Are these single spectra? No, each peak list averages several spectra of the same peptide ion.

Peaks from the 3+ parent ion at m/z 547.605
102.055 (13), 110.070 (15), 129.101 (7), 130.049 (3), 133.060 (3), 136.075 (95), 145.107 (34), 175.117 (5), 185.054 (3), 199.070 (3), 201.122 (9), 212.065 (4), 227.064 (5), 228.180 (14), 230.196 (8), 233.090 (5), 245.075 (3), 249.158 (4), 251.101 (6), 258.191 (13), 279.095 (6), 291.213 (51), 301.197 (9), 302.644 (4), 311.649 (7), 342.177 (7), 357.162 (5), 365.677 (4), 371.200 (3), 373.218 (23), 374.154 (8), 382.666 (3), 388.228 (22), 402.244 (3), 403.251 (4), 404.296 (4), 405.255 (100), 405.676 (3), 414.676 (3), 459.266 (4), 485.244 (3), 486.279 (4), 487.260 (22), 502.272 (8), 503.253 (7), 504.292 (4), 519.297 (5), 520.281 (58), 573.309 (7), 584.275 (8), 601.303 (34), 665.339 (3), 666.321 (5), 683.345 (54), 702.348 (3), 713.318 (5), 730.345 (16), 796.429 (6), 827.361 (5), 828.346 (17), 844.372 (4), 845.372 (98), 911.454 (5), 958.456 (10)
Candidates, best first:
1) (itraq4)-IDNNEDIYDNK(itraq4) - confident, 99%
PTMs: an iTRAQ 4-plex tag on the N-terminus and an iTRAQ 4-plex tag on K11
Backbone bonds with an ion: 10 of 10
Stretches of unproven order: none
Assignments: 291.213: y1, 405.255: y2, 520.281: y3, 683.345: y4, 342.177: y4^2, 796.429: y5, 911.454: y6, 258.191: b1, 373.218: b2, 487.260: b3, 601.303: b4, 730.345: b5, 845.372: b6, 958.456: b7, 388.228: y2-NH3, 502.272: y3-H2O, 503.253: y3-NH3, 665.339: y4-H2O, 666.321: y4-NH3, 584.275: b4-NH3, 713.318: b5-NH3, 827.361: b6-H2O, 828.346: b6-NH3, 230.196: a1, 459.266: a3, 573.309: a4, 702.348: a5, 227.064: internal-ED-H2O, 245.075: internal-ED, 251.101: internal-YD-CO, 279.095: internal-YD, 102.055: immonium E, 136.075: immonium Y, 145.107: cleaved tag

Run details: The sample originates from Plasmodium falciparum. Fragmentation type: HCD.